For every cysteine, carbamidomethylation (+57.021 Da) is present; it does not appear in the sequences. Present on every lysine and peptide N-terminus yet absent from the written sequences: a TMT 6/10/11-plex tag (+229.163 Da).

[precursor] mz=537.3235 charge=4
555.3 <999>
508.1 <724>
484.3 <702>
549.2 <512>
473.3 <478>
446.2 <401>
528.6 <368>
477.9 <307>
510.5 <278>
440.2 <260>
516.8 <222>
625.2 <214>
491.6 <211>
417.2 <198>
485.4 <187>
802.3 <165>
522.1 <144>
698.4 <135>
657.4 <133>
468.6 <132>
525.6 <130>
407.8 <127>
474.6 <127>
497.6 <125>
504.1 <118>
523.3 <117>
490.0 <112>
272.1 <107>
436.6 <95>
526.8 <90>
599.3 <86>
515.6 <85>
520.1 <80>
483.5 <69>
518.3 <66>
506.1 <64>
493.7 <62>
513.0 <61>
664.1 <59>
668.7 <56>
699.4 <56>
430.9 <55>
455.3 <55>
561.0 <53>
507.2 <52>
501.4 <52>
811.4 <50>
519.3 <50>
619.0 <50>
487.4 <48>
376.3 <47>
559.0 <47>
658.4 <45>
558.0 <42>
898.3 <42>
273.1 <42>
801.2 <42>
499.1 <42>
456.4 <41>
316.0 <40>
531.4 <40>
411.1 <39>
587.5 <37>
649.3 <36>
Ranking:
#1 LNAEKPHSIVDPLVR	99%
Calculated mass: 2145.2676 Da
Explained intensity: 45%
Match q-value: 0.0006
Protein match: 1-phosphatidylinositol 4,5-bisphosphate phosphodiesterase delta-3 (PLCD3, Q8N3E9)
Location: 675-689
Protein's organism: Homo sapiens
Precursor neutral mass: 2145.265 Da
Stretches of unproven order: L1-E4, P12-R15
Ions assigned:
b11^3+	555.3
b5^2+	508.1
y4	484.3
b8^3+	446.2
b10^3+	516.8
b7^2+ or b13^3+	625.2
b7^3+	417.2
y4 isotope	485.4
y6	698.4
b4	657.4
y11^3+	497.6
y5	599.3
y9^2+	518.3
y6 isotope	699.4
y7	811.4
b4 isotope	658.4

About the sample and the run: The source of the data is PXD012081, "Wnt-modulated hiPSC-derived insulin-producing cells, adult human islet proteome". Source species: Homo sapiens. The sample: run type: fraction series; material: hiPSC-derived pancreatic endocrine cells and adult pancreatic islets (mixed in TMT pool); extract: basic pH reversed-phase peptide fraction. For digestion, trypsin was used. Spectra were acquired by CID fragmentation; the instrument was Orbitrap Fusion. Expect fragment mass errors of up to 0.5 m/z.